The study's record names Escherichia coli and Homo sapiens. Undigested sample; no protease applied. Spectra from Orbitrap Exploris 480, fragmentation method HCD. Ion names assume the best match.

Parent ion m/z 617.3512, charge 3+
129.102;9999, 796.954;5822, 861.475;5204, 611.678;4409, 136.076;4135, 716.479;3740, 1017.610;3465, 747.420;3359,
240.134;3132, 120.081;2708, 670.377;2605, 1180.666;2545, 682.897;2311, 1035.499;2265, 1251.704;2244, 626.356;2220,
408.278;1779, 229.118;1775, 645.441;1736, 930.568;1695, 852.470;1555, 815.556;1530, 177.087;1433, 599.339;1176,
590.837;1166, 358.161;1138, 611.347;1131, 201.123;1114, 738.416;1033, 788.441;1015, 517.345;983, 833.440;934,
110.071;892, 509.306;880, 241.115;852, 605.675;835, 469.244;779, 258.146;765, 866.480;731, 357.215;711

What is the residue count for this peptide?
It has 16 residues.

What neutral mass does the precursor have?
Take the m/z, subtract 1.00728, multiply what remains by 3, and you get 1849.032 Da.

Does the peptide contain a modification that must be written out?
No.

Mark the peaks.
129.10: y1-H2O, 136.08: imm Y, 201.12: internal-EV-CO, 229.12: internal-EV, 240.13: b2-H2O, 241.12: b2-NH3, 258.15: b2, 357.22: b3, 358.16: internal-EVE, 408.28: y7++, 509.31: y9++, 517.35: y4, 590.84: y10++, 599.34: b5, 611.35: prec-H2O+++, 611.68: prec-NH3+++, 626.36: y11++, 645.44: y5, 670.38: b6, 682.90: y12++, 716.48: y6, 738.42: y13-H2O++, 747.42: y13++, 788.44: y14-NH3++, 796.95: y14++, 833.44: b7, 852.47: b15++, 861.48: y15++, 930.57: y8, 1017.61: y9, 1035.50: b9, 1180.67: y10, 1251.70: y11

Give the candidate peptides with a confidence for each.
KEVEIAYSDVAKRLTK (near certain, 99%)

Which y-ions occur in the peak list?
y4, y5, y6, y7, y8, y9, y10, y11, y12, y13, y14 and y15.

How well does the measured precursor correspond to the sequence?
Theoretical m/z = 617.3509, thus error = +0.5 ppm.